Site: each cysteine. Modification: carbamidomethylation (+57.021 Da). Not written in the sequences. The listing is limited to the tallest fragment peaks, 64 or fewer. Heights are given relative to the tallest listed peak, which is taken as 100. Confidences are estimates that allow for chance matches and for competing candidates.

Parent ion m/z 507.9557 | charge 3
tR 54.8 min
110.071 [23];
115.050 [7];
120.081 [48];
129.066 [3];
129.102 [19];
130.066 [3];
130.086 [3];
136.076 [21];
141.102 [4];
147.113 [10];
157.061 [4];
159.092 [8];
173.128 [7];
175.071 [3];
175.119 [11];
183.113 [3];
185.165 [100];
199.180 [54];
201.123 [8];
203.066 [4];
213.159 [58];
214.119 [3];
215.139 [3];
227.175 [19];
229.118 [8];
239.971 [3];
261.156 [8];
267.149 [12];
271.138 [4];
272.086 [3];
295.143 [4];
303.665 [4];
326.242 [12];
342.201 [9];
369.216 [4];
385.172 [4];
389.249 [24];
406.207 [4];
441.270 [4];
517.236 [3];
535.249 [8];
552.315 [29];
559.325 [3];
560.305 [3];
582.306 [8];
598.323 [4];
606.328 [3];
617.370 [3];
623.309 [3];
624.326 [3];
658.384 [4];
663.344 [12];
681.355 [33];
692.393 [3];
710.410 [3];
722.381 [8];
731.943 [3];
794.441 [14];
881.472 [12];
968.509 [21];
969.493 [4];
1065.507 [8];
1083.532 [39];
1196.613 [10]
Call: IVLLDSSLEYK[GG]K, probability 0.99
Formula: C69H116N16O22 | Precursor mass error: +0.2 ppm | Explained intensity: 72% | Protein: T-complex protein 1 subunit gamma (Cct3, P80318) | Measured neutral mass: 1520.845 Da | Residues the ladder does not order: I1-V2
Interpreted peaks: 129.102 is y1-H2O | 130.086 is y1-NH3 | 136.076 is imm Y | 147.113 is y1 | 157.061 is internal SS-H2O | 173.128 is internal SL-CO | 175.071 is internal SS | 183.113 is internal SL-H2O | 185.165 is a2 | 199.180 is internal LL-CO | 201.123 is internal SL | 203.066 is internal DS | 213.159 is b2 | 227.175 is internal LL | 229.118 is internal LD | 326.242 is b3 | 342.201 is internal LLD | 389.249 is y2 | 406.207 is internal YK[GG] | 441.270 is internal VLLD | 535.249 is internal EYK[GG] | 552.315 is y3 | 663.344 is y4-H2O | 681.355 is y4 | 710.410 is b7-H2O | 794.441 is y5 | 881.472 is y6 | 968.509 is y7 | 1083.532 is y8 | 1196.613 is y9

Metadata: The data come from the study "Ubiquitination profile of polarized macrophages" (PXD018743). The sample under study is from Mus musculus. Sample details: material: macrophages; treatment: vehicle (PBS); extract: K-ε-GG ubiquitin remnant peptide enrichment. Digest: trypsin. Note that the data were acquired on Q Exactive with HCD fragmentation.